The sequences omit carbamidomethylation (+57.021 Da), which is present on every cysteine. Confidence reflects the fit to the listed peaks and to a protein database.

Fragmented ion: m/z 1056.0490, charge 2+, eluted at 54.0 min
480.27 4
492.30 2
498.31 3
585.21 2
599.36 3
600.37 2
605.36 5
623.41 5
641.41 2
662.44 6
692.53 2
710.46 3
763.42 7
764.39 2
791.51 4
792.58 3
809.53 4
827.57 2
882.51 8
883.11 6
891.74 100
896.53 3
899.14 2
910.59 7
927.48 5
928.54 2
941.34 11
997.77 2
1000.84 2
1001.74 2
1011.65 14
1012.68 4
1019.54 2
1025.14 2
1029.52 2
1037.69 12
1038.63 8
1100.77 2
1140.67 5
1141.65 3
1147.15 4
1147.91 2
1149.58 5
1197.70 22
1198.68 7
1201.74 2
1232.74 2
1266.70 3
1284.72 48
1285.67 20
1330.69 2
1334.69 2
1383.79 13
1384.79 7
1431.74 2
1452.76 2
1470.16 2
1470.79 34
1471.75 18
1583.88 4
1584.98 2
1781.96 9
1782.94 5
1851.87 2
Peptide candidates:
- ETVPTLSVSGETFTGTMILK (almost certain)
Formula: C93H155N21O32S
Calculated monoisotopic mass: 2110.0868 Da
Mass error: -1.6 ppm
Bonds covered: 14 of 19
Order taken from the database: E1-T2, P4-T5, T16-I18, L19-K20
Assignments:
480.27 4 none
492.30 2 none
498.31 3 none
585.21 2 none
599.36 3 y11++
600.37 2 none
605.36 5 y5+
623.41 5 b6-H2O+
641.41 2 b6+
662.44 6 y6+
692.53 2 none
710.46 3 b7-H2O+
763.42 7 y7+
764.39 2 y7+ 13C
791.51 4 none
792.58 3 none
809.53 4 b8-H2O+
827.57 2 b8+
882.51 8 y17-H2O++
883.11 6 none
891.74 100 y17++
896.53 3 b9-H2O+
899.14 2 none
910.59 7 y8+
927.48 5 none
928.54 2 none
941.34 11 y18++
997.77 2 none
1000.84 2 none
1001.74 2 none
1011.65 14 y9+
1012.68 4 y9+ 13C
1019.54 2 none
1025.14 2 none
1029.52 2 none
1037.69 12 none
1038.63 8 none
1100.77 2 none
1140.67 5 y10+
1141.65 3 y10+ 13C
1147.15 4 none
1147.91 2 none
1149.58 5 none
1197.70 22 y11+
1198.68 7 y11+ 13C
1201.74 2 b12+
1232.74 2 none
1266.70 3 y12-H2O+
1284.72 48 y12+
1285.67 20 y12+ 13C
1330.69 2 b13-H2O+
1334.69 2 none
1383.79 13 y13+
1384.79 7 y13+ 13C
1431.74 2 b14-H2O+
1452.76 2 y14-H2O+
1470.16 2 none
1470.79 34 y14+
1471.75 18 y14+ 13C
1583.88 4 y15+
1584.98 2 y15+ 13C
1781.96 9 y17+
1782.94 5 y17+ 13C
1851.87 2 b18+

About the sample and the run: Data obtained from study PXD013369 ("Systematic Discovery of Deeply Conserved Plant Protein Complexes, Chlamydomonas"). The analysed material came from Chlamydomonas reinhardtii. Recorded for this sample: run type: fraction series; material: whole cells; fraction: 50. Proteins were proteolysed with trypsin. Fragmentation by CID. Fragment m/z values are accurate only to about 0.5.